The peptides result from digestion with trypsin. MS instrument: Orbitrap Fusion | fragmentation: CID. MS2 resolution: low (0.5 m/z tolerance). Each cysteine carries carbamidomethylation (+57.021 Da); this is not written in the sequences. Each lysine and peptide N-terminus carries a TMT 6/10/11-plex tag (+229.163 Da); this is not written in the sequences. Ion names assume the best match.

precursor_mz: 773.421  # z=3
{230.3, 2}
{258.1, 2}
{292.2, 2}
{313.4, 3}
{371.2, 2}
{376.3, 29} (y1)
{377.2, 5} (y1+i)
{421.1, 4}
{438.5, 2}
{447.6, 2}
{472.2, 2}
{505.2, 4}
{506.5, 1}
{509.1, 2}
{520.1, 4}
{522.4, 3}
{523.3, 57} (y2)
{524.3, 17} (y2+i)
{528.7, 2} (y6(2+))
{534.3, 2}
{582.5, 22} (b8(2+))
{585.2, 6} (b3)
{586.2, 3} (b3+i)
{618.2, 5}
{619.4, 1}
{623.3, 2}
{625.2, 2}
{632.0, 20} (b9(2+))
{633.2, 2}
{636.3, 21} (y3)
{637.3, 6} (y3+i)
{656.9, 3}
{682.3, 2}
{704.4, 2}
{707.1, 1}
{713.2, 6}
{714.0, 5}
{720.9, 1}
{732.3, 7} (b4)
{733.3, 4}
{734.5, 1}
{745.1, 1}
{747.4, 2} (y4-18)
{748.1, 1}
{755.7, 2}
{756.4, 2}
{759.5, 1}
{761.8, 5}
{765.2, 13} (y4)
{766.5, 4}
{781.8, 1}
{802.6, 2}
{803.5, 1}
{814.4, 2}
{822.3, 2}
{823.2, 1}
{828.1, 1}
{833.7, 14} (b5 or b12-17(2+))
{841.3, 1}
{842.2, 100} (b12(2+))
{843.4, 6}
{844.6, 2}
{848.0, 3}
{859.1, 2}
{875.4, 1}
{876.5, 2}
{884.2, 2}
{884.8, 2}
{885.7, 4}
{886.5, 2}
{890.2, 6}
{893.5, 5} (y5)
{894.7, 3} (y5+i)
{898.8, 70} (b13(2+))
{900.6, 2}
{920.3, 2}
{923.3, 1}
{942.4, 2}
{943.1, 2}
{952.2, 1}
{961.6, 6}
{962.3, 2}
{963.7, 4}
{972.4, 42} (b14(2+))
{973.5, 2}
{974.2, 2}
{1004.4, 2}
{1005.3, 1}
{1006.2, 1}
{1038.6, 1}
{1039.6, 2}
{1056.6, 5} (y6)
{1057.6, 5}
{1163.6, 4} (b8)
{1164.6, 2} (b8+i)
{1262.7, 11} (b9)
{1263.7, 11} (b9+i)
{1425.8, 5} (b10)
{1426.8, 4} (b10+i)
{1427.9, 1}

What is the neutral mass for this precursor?
With 1.00728 as the proton mass, (m/z − 1.00728) × 3 = 2317.241 Da.

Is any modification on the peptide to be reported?
No, nothing to report.

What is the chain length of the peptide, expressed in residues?
15 residues.

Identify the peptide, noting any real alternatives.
{"NQIFTSNEVYQELFK": "99%"}

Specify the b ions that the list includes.
b3, b4, b8, b9, b10, b12, b13 and b14.

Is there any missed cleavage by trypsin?
None present.

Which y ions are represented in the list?
y1, y2, y3, y4, y5 and y6.

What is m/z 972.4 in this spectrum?
The identity of the m/z 972.4 peak is b14(2+): the first 14 residues (NQIFTSNEVYQELF), charge 2+.